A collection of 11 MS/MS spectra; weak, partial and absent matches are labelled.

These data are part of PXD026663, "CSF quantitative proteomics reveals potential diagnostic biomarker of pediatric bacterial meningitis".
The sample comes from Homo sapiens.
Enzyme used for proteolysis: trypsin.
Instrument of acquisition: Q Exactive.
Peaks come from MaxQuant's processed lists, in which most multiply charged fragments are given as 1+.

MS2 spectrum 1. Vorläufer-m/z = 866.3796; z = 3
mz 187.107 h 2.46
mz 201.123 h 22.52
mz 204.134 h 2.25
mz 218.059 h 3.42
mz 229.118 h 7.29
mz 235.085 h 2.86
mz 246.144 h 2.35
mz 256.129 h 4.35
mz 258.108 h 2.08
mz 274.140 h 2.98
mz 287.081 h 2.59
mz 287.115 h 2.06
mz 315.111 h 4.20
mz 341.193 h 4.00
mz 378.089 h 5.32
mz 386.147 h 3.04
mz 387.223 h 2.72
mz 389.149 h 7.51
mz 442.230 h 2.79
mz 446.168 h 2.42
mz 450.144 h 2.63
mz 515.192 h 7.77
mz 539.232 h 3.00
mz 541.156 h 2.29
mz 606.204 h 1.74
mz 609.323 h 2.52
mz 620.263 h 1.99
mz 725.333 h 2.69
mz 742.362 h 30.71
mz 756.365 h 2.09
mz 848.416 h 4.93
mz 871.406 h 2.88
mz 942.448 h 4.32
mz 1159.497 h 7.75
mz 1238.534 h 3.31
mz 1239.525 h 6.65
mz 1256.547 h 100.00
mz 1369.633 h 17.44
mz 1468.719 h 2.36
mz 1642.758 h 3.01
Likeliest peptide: DLC[Carbamidomethyl]GC[Carbamidomethyl]YSVSSVLPGC[Carbamidomethyl]AEPW[Trp->Kynurenin]NHGK
Probability: 0.85
Bonds covered: 13 of 22
Interpreted peaks: y2-NH3 = 187.107; a2 = 201.123; y2 = 204.134; int. C[Carbamidomethyl]G = 218.059; b2 = 229.118; int. SVS-H2O = 256.129; int. SVS = 274.140; int. PGC[Carbamidomethyl] = 315.111; y3 = 341.193; int. C[Carbamidomethyl]GC[Carbamidomethyl] = 378.089; int. PGC[Carbamidomethyl]A = 386.147; int. SSVL = 387.223; b3 = 389.149; b4 = 446.168; int. PGC[Carbamidomethyl]AE = 515.192; int. PW[Trp->Kynurenin]NH = 539.232; int. C[Carbamidomethyl]GC[Carbamidomethyl]Y = 541.156; b5 = 606.204; y11-NH3²⁺ = 620.263; y6-NH3 = 725.333; y6 = 742.362; y7 = 871.406; y8 = 942.448; y10 = 1159.497; y11-H2O = 1238.534; y11-NH3 = 1239.525; y11 = 1256.547; y12 = 1369.633; y15 = 1642.758

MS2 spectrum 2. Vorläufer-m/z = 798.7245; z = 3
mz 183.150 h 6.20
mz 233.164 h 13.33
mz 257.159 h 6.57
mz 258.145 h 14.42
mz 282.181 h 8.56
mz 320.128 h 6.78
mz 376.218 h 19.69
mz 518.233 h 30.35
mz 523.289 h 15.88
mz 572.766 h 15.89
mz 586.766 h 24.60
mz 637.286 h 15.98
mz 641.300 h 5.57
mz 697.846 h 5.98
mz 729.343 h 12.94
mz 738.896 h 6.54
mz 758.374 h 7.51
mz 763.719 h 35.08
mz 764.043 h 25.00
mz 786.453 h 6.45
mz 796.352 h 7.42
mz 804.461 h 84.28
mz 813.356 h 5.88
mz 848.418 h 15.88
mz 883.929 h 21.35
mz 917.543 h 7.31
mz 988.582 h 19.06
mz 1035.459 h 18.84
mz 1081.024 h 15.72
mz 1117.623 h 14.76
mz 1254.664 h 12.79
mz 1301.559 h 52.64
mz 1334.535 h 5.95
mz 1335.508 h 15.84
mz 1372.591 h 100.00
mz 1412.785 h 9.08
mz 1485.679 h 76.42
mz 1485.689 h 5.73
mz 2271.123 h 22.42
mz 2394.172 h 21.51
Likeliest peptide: not identified

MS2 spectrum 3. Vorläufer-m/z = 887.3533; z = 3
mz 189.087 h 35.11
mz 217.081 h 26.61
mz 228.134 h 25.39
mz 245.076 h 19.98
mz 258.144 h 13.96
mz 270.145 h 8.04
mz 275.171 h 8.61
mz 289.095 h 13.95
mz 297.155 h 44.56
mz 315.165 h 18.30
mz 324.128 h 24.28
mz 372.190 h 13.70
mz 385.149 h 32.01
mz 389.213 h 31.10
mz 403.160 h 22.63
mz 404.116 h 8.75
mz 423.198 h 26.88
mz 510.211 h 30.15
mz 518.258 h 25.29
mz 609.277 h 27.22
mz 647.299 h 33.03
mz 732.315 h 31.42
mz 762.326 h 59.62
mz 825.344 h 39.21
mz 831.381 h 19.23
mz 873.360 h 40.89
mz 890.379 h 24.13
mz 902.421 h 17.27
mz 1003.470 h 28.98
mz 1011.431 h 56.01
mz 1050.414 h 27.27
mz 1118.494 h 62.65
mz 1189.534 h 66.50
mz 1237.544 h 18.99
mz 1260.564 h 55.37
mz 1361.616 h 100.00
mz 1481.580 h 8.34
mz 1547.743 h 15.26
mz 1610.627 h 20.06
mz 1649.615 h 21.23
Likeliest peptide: DTWVEH[Carbamidomethyl]WPEEDEC[Carbamidomethyl]QDEENQK
Probability: 0.55
Alternatives: DTWVE[Carbamidomethyl]HWPEEDEC[Carbamidomethyl]QDEENQK (confidence 0.20)
Localization is not certain.
Interpreted peaks for the leading candidate: a2 = 189.087; b2 = 217.081; int. ED = 245.076; y2-NH3 = 258.144; y2 = 275.171; int. C[Carbamidomethyl]Q = 289.095; int. EH[Carbamidomethyl] = 324.128; y3-NH3 = 372.190; b3-H2O = 385.149; y3 = 389.213; b3 = 403.160; int. VEH[Carbamidomethyl] = 423.198; int. EH[Carbamidomethyl]W = 510.211; y4 = 518.258; int. WVEH[Carbamidomethyl] = 609.277; y5 = 647.299; y6 = 762.326; b6 = 825.344; y7-NH3 = 873.360; y7 = 890.379; b7 = 1011.431; y8 = 1050.414; b9 = 1237.544; b11 = 1481.580; b12 = 1610.627; y13 = 1649.615

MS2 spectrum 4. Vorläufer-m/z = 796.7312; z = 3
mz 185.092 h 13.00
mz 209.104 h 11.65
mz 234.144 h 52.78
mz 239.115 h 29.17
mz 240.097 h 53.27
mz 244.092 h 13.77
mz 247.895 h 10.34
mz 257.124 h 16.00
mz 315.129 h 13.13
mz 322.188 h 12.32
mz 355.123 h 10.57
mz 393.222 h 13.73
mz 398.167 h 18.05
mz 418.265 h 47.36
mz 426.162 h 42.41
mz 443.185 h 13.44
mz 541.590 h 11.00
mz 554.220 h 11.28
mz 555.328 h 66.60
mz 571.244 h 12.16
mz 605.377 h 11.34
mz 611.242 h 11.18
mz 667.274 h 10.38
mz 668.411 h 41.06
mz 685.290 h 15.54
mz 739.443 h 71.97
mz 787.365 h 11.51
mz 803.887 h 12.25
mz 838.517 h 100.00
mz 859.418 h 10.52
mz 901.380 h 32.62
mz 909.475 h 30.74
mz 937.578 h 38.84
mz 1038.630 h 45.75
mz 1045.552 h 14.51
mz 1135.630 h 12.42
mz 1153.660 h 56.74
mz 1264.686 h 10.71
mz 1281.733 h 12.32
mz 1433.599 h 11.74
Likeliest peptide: QQN[Deamidated]AQGGFSSTQDTVVALHALSK
Probability: 0.98
Bonds covered: 14 of 22
Interpreted peaks: int. HA = 209.104; y2 = 234.144; b2-H2O = 239.115; b2-NH3 = 240.097; int. QN[Deamidated] = 244.092; b2 = 257.124; int. QN[Deamidated]A = 315.129; int. ALH = 322.188; b3-NH3 = 355.123; int. ALHA = 393.222; y4 = 418.265; b4-NH3 = 426.162; b4 = 443.185; b5-NH3 = 554.220; y5 = 555.328; b5 = 571.244; b6-NH3 = 611.242; b7-H2O = 667.274; y6 = 668.411; b7 = 685.290; y7 = 739.443; y8 = 838.517; b9-H2O = 901.380; y18²⁺ = 909.475; y9 = 937.578; y10 = 1038.630; y11-H2O = 1135.630; y11 = 1153.660; y12-NH3 = 1264.686; y12 = 1281.733; b14-H2O = 1433.599

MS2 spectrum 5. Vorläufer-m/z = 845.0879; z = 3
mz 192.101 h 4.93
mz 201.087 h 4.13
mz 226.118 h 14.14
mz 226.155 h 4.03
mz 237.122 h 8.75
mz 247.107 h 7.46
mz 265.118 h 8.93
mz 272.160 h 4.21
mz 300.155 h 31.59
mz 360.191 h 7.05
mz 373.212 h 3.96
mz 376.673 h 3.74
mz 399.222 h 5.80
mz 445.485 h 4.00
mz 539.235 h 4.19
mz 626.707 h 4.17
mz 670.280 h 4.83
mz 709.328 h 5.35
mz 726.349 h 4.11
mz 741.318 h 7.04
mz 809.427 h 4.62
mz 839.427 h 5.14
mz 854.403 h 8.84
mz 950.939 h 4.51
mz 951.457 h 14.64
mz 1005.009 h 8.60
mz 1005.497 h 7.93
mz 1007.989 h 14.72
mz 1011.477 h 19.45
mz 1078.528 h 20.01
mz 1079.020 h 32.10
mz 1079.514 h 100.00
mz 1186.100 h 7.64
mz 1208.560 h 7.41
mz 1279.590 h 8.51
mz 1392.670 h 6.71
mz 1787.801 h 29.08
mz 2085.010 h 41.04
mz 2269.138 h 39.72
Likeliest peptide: ALEVPTDGNAGLLAEPQIAMFC[Carbamidomethyl]GR at M+3
Probability: 0.85
Bonds covered: 8 of 23
Interpreted peaks: y4 = 539.235; y5 = 670.280; y6 = 741.318; y7 = 854.403; y9 = 1079.514; y10 = 1208.560; y11 = 1279.590; y12 = 1392.670

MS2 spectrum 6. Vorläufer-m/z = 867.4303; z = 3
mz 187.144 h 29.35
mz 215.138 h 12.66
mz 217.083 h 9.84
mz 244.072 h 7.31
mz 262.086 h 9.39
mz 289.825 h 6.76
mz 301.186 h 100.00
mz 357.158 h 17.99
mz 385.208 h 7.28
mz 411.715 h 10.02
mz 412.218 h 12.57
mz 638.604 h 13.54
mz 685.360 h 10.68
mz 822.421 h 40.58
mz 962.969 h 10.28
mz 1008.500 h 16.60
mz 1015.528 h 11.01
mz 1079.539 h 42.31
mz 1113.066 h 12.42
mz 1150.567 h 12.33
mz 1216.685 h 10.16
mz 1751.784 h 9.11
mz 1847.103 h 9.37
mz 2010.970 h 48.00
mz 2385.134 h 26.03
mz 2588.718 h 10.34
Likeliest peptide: LTC[Carbamidomethyl]TLSSGHSSYIIAWHQQQPGK at M+1
Probability: 0.90
Bonds covered: 8 of 22
Interpreted peaks: a2 = 187.144; b2 = 215.138; int. TC[Carbamidomethyl]-H2O = 244.072; int. TC[Carbamidomethyl] = 262.086; y3 = 301.186; b3-H2O = 357.158; y7²⁺ = 411.715; y4-NH3 = 412.218; y6 = 685.360; y7 = 822.421; y8 = 1008.500; y9 = 1079.539; y20²⁺ = 1113.066; y18 = 2010.970; y21 = 2385.134

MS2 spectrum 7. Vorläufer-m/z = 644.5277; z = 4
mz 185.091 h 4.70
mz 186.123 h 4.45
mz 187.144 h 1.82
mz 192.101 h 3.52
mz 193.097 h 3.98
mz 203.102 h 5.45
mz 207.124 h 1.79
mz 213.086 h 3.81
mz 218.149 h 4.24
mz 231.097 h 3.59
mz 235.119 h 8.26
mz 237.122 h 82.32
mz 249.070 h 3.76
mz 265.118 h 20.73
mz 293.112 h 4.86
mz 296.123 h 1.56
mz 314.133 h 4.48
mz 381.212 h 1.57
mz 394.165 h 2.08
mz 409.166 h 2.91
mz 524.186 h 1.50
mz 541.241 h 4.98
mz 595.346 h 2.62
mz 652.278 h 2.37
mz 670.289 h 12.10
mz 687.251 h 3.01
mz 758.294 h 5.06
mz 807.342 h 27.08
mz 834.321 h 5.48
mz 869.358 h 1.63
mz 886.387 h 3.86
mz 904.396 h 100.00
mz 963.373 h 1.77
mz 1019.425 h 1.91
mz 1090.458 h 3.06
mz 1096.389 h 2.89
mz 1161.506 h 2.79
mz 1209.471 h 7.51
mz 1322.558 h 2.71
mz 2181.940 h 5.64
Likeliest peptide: TYETTLEK[Carbamidomethyl]C[Carbamidomethyl]C[Carbamidomethyl]AAADPHEC[Carbamidomethyl]YAK
Probability: 0.70
Interpreted peaks: int. DP-CO = 185.091; int. TT = 203.102; int. PH-CO = 207.124; int. DP = 213.086; y2 = 218.149; int. ET = 231.097; int. PH = 235.119; a2 = 237.122; b2 = 265.118; int. YE = 293.112; y3 = 381.212; y4 = 541.241; y5-H2O = 652.278; y5 = 670.289; int. PHEC[Carbamidomethyl]Y = 687.251; int. PHEC[Carbamidomethyl]YA = 758.294; y6 = 807.342; y14²⁺ = 869.358; y7-H2O = 886.387; y7 = 904.396; y8 = 1019.425; y9 = 1090.458; y10 = 1161.506; y18 = 2181.940

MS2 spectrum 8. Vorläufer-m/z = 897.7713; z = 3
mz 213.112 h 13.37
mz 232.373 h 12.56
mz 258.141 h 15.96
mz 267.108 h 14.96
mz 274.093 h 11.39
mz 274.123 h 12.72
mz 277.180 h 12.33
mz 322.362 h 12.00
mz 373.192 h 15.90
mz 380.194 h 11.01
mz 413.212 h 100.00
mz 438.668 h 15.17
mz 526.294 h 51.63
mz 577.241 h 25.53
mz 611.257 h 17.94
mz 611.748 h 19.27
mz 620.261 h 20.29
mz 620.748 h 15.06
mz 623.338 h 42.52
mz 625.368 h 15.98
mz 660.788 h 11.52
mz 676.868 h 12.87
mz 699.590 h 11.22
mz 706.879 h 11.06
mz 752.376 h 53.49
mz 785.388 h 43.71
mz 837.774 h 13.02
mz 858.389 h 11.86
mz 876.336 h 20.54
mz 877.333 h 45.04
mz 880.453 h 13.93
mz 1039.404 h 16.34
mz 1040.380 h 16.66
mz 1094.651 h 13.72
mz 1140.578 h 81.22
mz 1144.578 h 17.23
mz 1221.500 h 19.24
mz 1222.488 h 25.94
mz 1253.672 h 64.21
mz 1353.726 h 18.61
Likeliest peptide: RM[Oxidation]PC[Carbamidomethyl]AEDYLSVVLNQLC[Carbamidomethyl]VLHEK at M+1
Probability: 0.85
Bonds covered: 10 of 21
Interpreted peaks: y2-H2O = 258.141; int. HE = 267.108; int. LC[Carbamidomethyl] = 274.123; int. LHE = 380.194; y3 = 413.212; b7²⁺ = 438.668; y4 = 526.294; b10-H2O²⁺ = 611.257; b10-NH3²⁺ = 611.748; b10²⁺ = 620.261; y5 = 625.368; b11-H2O²⁺ = 660.788; y11²⁺ = 676.868; y6 = 785.388; b7 = 876.336; b7+i = 877.333; y7-H2O = 880.453; b8 = 1039.404; y9 = 1140.578; b10-H2O = 1221.500; b10-NH3 = 1222.488; y10 = 1253.672

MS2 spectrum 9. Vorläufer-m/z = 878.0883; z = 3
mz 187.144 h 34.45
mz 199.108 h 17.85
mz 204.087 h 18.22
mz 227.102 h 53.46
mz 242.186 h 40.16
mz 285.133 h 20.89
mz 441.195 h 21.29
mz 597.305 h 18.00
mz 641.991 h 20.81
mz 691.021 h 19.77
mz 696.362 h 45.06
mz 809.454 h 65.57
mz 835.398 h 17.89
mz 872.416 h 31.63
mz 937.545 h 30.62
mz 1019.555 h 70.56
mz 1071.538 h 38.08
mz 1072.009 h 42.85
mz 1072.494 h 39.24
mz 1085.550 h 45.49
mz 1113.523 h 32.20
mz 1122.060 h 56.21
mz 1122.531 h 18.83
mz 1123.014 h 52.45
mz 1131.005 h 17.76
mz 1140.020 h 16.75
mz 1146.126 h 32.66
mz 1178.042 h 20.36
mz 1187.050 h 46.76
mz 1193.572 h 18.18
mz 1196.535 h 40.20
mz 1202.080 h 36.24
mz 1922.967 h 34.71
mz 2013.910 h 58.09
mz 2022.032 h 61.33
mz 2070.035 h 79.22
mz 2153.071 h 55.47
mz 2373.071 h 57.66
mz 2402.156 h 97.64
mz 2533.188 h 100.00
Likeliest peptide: unidentified

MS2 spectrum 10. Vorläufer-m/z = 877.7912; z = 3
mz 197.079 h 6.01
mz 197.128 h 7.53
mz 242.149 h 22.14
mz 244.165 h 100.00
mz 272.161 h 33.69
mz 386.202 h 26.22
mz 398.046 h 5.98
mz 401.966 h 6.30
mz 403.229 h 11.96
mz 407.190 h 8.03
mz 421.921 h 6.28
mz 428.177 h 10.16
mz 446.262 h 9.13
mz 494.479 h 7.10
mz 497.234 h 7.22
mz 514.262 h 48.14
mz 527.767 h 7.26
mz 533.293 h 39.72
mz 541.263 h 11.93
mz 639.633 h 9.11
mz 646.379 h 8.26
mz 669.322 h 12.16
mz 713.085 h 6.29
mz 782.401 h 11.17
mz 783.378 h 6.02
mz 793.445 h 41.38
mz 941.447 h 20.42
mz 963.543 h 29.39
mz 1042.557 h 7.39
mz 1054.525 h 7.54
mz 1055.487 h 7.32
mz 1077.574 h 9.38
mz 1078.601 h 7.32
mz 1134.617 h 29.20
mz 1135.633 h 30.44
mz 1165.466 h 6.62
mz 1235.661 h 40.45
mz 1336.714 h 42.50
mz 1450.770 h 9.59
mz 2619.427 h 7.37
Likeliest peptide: [Carbamidomethyl]-TLNQPDSQLQLTTGNGLFLSEGLK
Probability: 0.65
Interpreted peaks: int. QL = 242.149; a2 = 244.165; b2 = 272.161; b3 = 386.202; int. QPDS = 428.177; y4 = 446.262; b4-NH3 = 497.234; b4 = 514.262; y5 = 533.293; int. PDSQL = 541.263; y6 = 646.379; int. PDSQLQ = 669.322; y7 = 793.445; y9 = 963.543; b9 = 1054.525; y11 = 1134.617; y12 = 1235.661; y13 = 1336.714

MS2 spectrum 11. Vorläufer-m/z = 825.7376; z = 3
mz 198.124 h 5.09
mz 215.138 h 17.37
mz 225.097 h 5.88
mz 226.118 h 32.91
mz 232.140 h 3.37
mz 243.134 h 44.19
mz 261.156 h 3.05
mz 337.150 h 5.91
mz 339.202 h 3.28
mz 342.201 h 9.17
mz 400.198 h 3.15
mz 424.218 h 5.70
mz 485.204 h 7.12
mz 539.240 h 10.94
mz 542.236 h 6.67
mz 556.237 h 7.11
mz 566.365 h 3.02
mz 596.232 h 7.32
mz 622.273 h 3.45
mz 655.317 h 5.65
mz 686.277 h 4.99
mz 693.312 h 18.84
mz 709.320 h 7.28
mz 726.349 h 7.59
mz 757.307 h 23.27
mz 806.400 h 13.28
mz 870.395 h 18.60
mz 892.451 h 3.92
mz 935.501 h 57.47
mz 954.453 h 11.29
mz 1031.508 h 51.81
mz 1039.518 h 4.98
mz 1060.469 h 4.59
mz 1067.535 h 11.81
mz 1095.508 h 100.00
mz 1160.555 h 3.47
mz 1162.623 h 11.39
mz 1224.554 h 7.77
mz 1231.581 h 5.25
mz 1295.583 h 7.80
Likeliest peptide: LEVPTDGNAGLLAEPQIAM[Oxidation]FC[Carbamidomethyl]GR
Probability: 0.99
Bonds covered: 12 of 22
Interpreted peaks: int. PQ-CO = 198.124; a2 = 215.138; int. PQ = 226.118; y2 = 232.140; b2 = 243.134; int. PQI = 339.202; b3 = 342.201; y4 = 539.240; int. PTDGNA = 556.237; y5-CH4SO = 622.273; y5 = 686.277; y6-CH4SO = 693.312; y6 = 757.307; y7-CH4SO = 806.400; y7 = 870.395; b10 = 954.453; y9-CH4SO = 1031.508; b11 = 1067.535; y9 = 1095.508; y10-CH4SO = 1160.555; b12-H2O = 1162.623; y10 = 1224.554; y11-CH4SO = 1231.581; y11 = 1295.583